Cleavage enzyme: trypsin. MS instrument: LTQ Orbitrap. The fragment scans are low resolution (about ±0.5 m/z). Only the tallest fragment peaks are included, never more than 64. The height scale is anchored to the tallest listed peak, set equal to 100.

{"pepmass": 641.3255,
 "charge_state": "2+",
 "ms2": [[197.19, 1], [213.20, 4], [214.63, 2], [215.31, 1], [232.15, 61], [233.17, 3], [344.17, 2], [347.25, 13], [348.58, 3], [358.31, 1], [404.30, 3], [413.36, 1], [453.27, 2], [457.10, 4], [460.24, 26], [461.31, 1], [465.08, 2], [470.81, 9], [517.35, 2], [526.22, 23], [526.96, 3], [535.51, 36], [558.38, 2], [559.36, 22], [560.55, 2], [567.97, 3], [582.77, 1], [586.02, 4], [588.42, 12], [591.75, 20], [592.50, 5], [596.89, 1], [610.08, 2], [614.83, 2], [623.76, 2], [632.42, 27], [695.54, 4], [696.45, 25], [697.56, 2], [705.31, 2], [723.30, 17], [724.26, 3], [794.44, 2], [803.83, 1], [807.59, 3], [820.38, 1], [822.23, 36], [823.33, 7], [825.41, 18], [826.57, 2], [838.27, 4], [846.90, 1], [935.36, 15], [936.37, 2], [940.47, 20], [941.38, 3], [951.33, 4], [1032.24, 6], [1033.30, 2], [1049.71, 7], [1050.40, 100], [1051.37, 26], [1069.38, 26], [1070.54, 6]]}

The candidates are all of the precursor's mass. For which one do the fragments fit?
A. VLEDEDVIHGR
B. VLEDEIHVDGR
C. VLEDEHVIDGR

VLEDEHVIDGR, candidate C.

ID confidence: 99%
Interpreted peaks: 232.15 y2 | 347.25 y3 | 460.24 y4 | 559.36 y5 | 696.45 y6 | 825.41 y7 | 940.47 y8 | 470.81 y8^2+ | 1069.38 y9 | 535.51 y9^2+ | 591.75 y10^2+ | 213.20 b2 | 457.10 b4 | 723.30 b6 | 822.23 b7 | 935.36 b8 | 1050.40 b9 | 705.31 b6-18 | 526.22 y9-18^2+ or b9^2+ | 632.42 precursor-18^2+ | 461.31 y4 13C | 560.55 y5 13C | 697.56 y6 13C | 724.26 b6 13C | 823.33 b7 13C | 826.57 y7 13C | 936.37 b8 13C | 941.38 y8 13C | 1051.37 b9 13C | 1070.54 y9 13C